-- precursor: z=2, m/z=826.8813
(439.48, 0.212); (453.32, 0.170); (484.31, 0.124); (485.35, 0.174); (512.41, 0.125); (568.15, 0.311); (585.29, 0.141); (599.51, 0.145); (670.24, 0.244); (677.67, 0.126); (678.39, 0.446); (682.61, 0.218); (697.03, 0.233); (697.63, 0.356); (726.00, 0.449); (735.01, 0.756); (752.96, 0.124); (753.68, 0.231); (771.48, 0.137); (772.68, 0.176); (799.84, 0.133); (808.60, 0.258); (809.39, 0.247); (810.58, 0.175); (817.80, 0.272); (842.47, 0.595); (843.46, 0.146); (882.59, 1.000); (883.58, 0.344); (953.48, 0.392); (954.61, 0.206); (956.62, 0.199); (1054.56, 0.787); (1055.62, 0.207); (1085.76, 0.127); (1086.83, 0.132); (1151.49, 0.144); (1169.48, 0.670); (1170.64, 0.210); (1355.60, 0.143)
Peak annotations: 453.32 = y3 +YDR, 568.15 = y4 +D, 697.63 = y5 +E, 882.59 = y7 +GQ, 953.48 = y8 +A, 1054.56 = y9 +T, 1169.48 = y10 +D, 585.29 = y10^2+, 1355.60 = y11 +W, 678.39 = y11^2+, 735.01 = y12^2+ +L, 484.31 = b4, 599.51 = b5 +D, 771.48 = b7 +TA, 956.62 = b9 +GQ, 1085.76 = b10 +E, 1151.49 = y10-H2O, 682.61 = b6-H2O, 817.80 = parent-H2O^2+, 883.58 = y7 isotope, 954.61 = y8 isotope, 1055.62 = y9 isotope, 1170.64 = y10 isotope
Peptide: LALWDTAGQEDYDR
Estimated probability: 99%
Modified residues: none
Calculated monoisotopic mass: 1651.7478 Da
Explained intensity: 67%
Backbone bonds with an ion: 9 of 13
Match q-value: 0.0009
Cleavage: one end was not made by the enzyme
Order not shown by the fragments: L1-A2, G8-Q9, Y12-R14

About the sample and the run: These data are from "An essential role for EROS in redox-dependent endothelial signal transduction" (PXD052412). Sample from Homo sapiens. Sample conditions: strain: HUVEC; material: cells. Digestion enzyme: trypsin. Instrument and fragmentation method: LTQ Orbitrap Elite, CID. Fragment m/z values are accurate only to about 0.5.